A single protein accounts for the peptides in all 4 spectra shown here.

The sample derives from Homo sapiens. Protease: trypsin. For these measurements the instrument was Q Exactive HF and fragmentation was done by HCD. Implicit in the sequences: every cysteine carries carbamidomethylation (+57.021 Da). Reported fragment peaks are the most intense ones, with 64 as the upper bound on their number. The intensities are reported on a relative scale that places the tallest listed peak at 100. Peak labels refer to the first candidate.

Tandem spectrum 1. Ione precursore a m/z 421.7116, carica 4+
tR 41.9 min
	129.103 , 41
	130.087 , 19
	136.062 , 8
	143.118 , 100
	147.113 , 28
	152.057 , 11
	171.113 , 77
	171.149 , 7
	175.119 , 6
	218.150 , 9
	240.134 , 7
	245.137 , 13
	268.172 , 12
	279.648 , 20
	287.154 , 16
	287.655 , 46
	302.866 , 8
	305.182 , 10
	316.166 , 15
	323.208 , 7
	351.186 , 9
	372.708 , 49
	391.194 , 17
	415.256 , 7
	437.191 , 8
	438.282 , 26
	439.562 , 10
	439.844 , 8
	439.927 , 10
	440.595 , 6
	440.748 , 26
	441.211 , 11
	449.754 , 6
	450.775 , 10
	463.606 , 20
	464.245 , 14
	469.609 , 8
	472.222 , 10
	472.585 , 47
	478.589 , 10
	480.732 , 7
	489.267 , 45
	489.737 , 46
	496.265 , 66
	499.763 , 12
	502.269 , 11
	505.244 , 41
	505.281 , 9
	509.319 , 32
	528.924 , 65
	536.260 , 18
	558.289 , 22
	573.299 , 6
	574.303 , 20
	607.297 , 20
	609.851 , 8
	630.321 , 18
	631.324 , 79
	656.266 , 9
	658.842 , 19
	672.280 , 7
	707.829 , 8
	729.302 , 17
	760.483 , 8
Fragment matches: 147.11 [y1], 218.15 [y2], 305.18 [y3], 489.27 [y5], 245.14 [y5^2], 656.27 [y6], 441.21 [y8^2], 489.74 [y9^2], 707.83 [y12^2], 472.22 [y12^3], 505.24 [y13^3], 528.92 [y14^3], 171.11 [b2], 129.10 [y1-18], 130.09 [y1-17], 558.29 [y6-98], 279.65 [y6-98^2], 440.75 [y9-98^2], 480.73 [y9-18^2], 658.84 [y12-98^2], 143.12 [a2], 323.21 [PPK internal], 437.19 [VRT(ph) internal], 536.26 [VVRT(ph) internal]
Candidate peptides: {"VAVVRT(ph)PPKS(ph)PSSAK": "98%"}

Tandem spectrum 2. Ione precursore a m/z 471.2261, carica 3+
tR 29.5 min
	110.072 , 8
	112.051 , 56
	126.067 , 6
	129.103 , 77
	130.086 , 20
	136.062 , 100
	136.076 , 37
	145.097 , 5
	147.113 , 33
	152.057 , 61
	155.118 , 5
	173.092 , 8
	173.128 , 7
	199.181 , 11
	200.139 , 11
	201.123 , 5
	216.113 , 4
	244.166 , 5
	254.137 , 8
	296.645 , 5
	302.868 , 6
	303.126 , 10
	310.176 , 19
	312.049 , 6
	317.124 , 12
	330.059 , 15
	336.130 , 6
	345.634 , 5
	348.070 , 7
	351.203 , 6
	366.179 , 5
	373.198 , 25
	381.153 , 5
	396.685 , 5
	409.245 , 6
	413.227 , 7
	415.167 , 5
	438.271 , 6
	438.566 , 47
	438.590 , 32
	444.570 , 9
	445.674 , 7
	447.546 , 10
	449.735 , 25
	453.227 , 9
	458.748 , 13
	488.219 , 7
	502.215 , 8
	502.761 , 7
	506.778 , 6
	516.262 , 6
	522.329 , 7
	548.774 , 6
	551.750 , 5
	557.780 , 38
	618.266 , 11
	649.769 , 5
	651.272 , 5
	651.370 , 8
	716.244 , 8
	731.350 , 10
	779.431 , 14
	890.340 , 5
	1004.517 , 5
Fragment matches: 147.11 [y1], 310.18 [y2], 409.25 [y3], 522.33 [y4], 651.37 [y5], 779.43 [y7], 458.75 [y8^2], 516.26 [y9^2], 447.55 [y11^3], 200.14 [b2], 381.15 [b3], 317.12 [b5^2], 345.63 [b6^2], 890.34 [b8], 445.67 [b8^2], 502.22 [b9^2], 551.75 [b10^2], 129.10 [y1-18], 130.09 [y1-17], 557.78 [y10-98^2], 296.65 [b6-98^2], 396.69 [b8-98^2], 453.23 [b9-98^2], 1004.52 [b10-98], 502.76 [b10-98^2], 438.57 [prec-98^3], 110.07 [H immonium], 136.08 [Y immonium]
Candidate peptides: {"AKT(ph)DHGAEIVYK": "99%"}

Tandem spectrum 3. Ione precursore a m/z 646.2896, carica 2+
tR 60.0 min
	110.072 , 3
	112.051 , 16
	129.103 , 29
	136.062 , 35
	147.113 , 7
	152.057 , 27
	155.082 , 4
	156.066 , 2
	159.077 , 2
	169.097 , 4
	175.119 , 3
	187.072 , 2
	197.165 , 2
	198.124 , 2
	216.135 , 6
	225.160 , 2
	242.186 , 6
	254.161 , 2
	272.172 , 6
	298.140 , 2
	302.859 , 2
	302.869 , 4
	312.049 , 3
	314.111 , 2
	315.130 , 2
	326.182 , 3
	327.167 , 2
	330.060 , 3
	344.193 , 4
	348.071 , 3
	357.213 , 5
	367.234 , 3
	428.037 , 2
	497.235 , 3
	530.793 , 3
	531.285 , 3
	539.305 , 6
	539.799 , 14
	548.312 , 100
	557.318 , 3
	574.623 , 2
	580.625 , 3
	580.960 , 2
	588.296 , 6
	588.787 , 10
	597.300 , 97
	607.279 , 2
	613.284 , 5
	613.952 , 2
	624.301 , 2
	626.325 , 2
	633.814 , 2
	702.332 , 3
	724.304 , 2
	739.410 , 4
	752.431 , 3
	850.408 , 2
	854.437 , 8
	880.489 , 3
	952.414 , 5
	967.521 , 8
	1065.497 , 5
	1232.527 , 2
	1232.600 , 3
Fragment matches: 147.11 [y1], 314.11 [y2], 242.19 [b2], 357.21 [b3], 850.41 [b7], 129.10 [y1-18], 216.14 [y2-98], 344.19 [y3-98], 724.30 [y6-98], 952.41 [y8-98], 1065.50 [y9-98], 225.16 [b2-17], 752.43 [b7-98], 880.49 [b8-98], 597.30 [prec-98^2]
Candidate peptides: {"KLDLS(ph)NVQS(ph)K": "99%"}

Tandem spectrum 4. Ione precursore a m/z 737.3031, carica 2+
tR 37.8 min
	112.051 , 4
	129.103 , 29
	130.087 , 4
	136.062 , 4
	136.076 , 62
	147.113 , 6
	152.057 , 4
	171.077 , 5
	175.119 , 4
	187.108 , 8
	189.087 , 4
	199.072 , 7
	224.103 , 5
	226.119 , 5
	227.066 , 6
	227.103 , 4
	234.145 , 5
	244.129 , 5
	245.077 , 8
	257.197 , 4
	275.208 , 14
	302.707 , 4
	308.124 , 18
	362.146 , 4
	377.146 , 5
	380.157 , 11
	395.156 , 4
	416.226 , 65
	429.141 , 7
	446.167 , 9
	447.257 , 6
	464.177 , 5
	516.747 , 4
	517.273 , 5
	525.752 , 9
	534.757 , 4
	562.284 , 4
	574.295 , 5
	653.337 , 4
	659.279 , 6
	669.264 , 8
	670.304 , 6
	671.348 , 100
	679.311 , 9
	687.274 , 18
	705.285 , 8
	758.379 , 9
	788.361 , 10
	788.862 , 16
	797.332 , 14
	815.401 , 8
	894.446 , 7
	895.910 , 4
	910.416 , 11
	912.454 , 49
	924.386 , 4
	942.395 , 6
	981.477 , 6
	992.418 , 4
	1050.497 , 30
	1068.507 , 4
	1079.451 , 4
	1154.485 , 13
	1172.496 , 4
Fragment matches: 175.12 [y1], 416.23 [y4], 517.27 [y5], 574.30 [y6], 671.35 [y7], 758.38 [y8], 815.40 [y9], 912.45 [y10], 1079.45 [y11], 308.12 [b3], 395.16 [b4], 653.34 [y7-18], 894.45 [y10-18], 981.48 [y11-98], 1068.51 [y12-98], 534.76 [y12-98^2], 377.15 [b4-18], 464.18 [b5-98], 705.29 [b8-98], 136.08 [Y immonium]
Candidate peptides: {"SGYSS(ph)PGSPGTPGSR": "99%"}

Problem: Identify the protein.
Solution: Microtubule-associated protein tau (MAPT, P10636).

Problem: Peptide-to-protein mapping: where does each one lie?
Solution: SGYSSPGSPGTPGSR (512-526), VAVVRTPPKSPSSAK (543-557), KLDLSNVQSK (598-607), AKTDHGAEIVYK (701-712).

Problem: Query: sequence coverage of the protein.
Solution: Sequence coverage is 7% (52 of 758 residues).